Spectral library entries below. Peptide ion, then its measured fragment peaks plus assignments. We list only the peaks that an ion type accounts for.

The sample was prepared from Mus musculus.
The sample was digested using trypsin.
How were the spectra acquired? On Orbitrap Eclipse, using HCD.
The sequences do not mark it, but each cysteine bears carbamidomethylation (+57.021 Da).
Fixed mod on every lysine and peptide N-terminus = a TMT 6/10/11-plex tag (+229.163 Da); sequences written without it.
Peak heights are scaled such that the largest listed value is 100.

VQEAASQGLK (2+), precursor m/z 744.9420
230.170 : 100 [whole tag]
240.098 : 1 [int. QE-H2O]
258.108 : 3 [int. QE]
273.119 : 2 [int. SQG]
301.243 : 23 [a1+]
311.135 : 1 [int. QEA-H2O]
329.145 : 4 [int. QEA]
329.238 : 24 [b1+]
376.275 : 23 [y1+]
429.302 : 5 [a2+]
457.297 : 19 [b2+]
489.359 : 5 [y2+]
546.381 : 14 [y3+]
558.344 : 11 [a3+]
586.339 : 26 [b3+]
629.381 : 6 [a4+]
657.376 : 18 [b4+]
657.414 : 3 [y4-NH3+]
674.440 : 5 [y4+]
700.417 : 3 [a5+]
728.413 : 14 [b5+]
761.471 : 9 [y5+]
787.450 : 3 [a6+]
797.434 : 3 [b6-H2O+]
815.445 : 7 [b6+]
832.508 : 5 [y6+]
903.545 : 6 [y7+]
915.507 : 2 [a7+]
925.493 : 2 [b7-H2O+]
943.504 : 5 [b7+]
1000.524 : 7 [b8+]
1014.579 : 1 [y8-H2O+]
1032.587 : 4 [y8+]
1113.606 : 2 [b9+]
1142.635 : 2 [y9-H2O+]
1143.618 : 2 [y9-NH3+]
1160.645 : 4 [y9+]
Estimated probability: 99%

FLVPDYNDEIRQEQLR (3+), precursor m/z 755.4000
120.081 : 16 [Imm-F]
136.076 : 38 [Imm-Y]
158.092 : 10 [y1-NH3+]
175.119 : 39 [y1+]
185.092 : 7 [int. PD-CO]
197.128 : 5 [int. VP]
213.087 : 15 [int. PD]
230.170 : 100 [whole tag]
288.203 : 6 [y2+]
349.243 : 20 [a1+]
376.150 : 5 [int. PDY]
377.238 : 50 [b1+]
416.261 : 11 [y3+]
462.327 : 13 [a2+]
471.777 : 15 [y7++]
490.322 : 63 [b2+]
527.293 : 5 [y4-H2O+]
536.298 : 11 [y8++]
536.799 : 11 [y8++ M+1]
545.304 : 6 [y4+]
561.395 : 8 [a3+]
589.390 : 53 [b3+]
605.219 : 6 [int. PDYND]
655.351 : 4 [y5-H2O+]
673.362 : 14 [y5+]
732.364 : 26 [y11++]
801.469 : 20 [b5+]
812.436 : 12 [y6-NH3+]
838.403 : 8 [y13++]
838.904 : 13 [y13++ M+1]
925.520 : 5 [y7-NH3+]
1169.585 : 6 [y9-NH3+]
1658.773 : 7 [y13-NH3+]
1659.772 : 11 [y13-NH3+ M+1]
Estimated probability: 99%

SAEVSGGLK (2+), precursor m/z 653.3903
201.087 : 2 [int. AE]
230.170 : 100 [whole tag]
289.207 : 8 [a1+]
317.202 : 13 [b1+]
360.244 : 6 [a2+]
376.276 : 26 [y1+]
388.240 : 10 [b2+]
489.287 : 10 [a3+]
489.360 : 5 [y2+]
517.282 : 31 [b3+]
546.381 : 4 [y3+]
588.356 : 5 [a4+]
603.403 : 10 [y4+]
616.350 : 9 [b4+]
644.386 : 2 [p-H2O++]
672.424 : 2 [y5-H2O+]
675.388 : 2 [a5+]
685.372 : 2 [b5-H2O+]
690.435 : 12 [y5+]
703.382 : 8 [b5+]
760.404 : 4 [b6+]
789.430 : 2 [a7+]
789.503 : 5 [y6+]
817.425 : 11 [b7+]
902.514 : 4 [a8+]
918.545 : 3 [y7+]
930.509 : 4 [b8+]
989.582 : 2 [y8+]
Estimated probability: 99%